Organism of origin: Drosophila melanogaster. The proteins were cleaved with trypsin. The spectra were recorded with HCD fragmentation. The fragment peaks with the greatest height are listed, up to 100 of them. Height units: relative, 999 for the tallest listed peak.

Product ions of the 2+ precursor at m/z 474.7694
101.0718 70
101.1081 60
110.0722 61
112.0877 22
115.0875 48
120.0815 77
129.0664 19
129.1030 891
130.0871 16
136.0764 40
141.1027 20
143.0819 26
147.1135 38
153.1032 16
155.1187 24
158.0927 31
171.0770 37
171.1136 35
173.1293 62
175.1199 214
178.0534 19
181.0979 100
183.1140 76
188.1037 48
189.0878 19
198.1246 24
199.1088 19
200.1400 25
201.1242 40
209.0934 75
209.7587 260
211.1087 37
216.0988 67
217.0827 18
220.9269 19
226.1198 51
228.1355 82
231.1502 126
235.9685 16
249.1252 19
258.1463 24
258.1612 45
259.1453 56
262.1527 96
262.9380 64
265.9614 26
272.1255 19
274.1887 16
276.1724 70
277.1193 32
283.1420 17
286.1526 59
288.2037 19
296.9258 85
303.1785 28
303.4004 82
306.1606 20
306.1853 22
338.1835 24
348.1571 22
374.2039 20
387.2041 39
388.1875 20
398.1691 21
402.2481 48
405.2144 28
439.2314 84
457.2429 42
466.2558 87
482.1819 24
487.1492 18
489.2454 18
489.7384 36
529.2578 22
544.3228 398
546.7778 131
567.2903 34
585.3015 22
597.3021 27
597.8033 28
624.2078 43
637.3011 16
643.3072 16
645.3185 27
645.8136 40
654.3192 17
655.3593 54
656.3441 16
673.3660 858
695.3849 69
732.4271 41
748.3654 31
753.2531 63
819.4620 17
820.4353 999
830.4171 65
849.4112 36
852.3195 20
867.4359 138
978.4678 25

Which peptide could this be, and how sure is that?
KFEAAVQR
Estimated confidence: high

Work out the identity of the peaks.
y1 at 175.12 | y2 at 303.18 | y3 at 402.25 | y5 at 544.32 | y6 at 673.37 | y7 at 820.44 | b2 at 276.17 | b3 at 405.21 | y1-NH3 at 158.09 | y2-NH3 at 286.15 | y6-H2O at 655.36 | y6-NH3 at 656.34 | b2-H2O at 258.16 | b2-NH3 at 259.15 | b3-H2O at 387.20 | b3-NH3 at 388.19 | a1 at 101.11 | prec-NH3^2 at 466.26 | internal-AA-CO at 115.09 | internal-AA at 143.08 | internal-AV at 171.11 | internal-FE-CO at 249.13 | internal-EAA at 272.13 | internal-FE at 277.12 | internal-FEA at 348.16 | Q immonium at 101.07 | R-NH3 immonium at 112.09 | F immonium at 120.08
Apparently also in the isolation window: INTPQGDKQTYR, 3+, precursor 474.25. Ions: b2 at 228.14 | y2 at 338.18 | y3 at 439.23 | y4 at 567.29 | y5 at 695.38 | y7 at 867.44